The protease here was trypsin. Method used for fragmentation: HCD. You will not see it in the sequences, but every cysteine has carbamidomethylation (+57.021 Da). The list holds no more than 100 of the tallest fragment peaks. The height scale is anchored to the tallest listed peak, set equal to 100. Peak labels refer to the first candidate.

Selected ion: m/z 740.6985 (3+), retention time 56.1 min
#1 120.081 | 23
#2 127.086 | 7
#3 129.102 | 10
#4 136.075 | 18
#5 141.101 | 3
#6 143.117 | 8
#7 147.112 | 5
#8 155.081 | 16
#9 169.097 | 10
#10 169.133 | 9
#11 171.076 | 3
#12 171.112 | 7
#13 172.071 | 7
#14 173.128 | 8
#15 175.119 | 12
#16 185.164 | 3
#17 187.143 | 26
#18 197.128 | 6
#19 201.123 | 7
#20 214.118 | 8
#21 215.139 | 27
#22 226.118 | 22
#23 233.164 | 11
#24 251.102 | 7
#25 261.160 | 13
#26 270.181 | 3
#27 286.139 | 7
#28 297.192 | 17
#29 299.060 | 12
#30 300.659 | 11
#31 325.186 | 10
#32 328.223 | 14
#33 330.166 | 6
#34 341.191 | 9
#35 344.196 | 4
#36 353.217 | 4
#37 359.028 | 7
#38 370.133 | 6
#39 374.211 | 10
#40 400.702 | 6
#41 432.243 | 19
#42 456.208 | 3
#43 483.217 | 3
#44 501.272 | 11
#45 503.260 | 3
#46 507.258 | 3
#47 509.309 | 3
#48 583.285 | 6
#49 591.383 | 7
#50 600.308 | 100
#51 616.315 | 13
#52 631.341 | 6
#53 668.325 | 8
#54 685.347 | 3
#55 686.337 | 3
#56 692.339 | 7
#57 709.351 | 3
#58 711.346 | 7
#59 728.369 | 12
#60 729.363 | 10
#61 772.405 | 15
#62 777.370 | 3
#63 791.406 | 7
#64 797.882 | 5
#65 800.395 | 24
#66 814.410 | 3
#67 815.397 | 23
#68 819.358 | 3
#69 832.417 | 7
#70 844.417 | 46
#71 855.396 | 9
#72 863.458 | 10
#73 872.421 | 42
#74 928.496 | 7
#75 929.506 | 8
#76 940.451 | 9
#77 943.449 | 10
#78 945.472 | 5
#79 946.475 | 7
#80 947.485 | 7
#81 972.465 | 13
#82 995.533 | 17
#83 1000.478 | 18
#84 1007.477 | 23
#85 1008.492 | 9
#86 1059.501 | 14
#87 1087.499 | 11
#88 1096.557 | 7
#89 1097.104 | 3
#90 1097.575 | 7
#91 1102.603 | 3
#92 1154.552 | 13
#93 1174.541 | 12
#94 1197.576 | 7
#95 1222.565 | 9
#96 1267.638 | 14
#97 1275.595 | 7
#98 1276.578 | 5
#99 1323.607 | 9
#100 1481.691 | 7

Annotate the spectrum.
175.119 [y1 +R], 374.211 [y3 +AQ], 503.260 [y4 +E], 600.308 [y5 +P], 300.659 [y5++], 728.369 [y6 +Q], 815.397 [y7 +S], 872.421 [y8 +G], 943.449 [y9 +A], 1000.478 [y10 +G], 1087.499 [y11 +S], 1174.541 [y12 +S], 1275.595 [y13 +T], 172.071 [b2 +GN], 685.347 [b7], 832.417 [b8 +F], 583.285 [y5-NH3], 711.346 [y6-NH3], 855.396 [y8-NH3], 686.337 [y14-NH3++], 370.133 [b4-H2O], 483.217 [b5-H2O], 668.325 [b7-NH3], 814.410 [b8-H2O], 330.166 [internal SEL], 120.081 [imm(F)]

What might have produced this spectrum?
GNSELLAFLTSSGAGSQPEAQR
Match confidence: 99%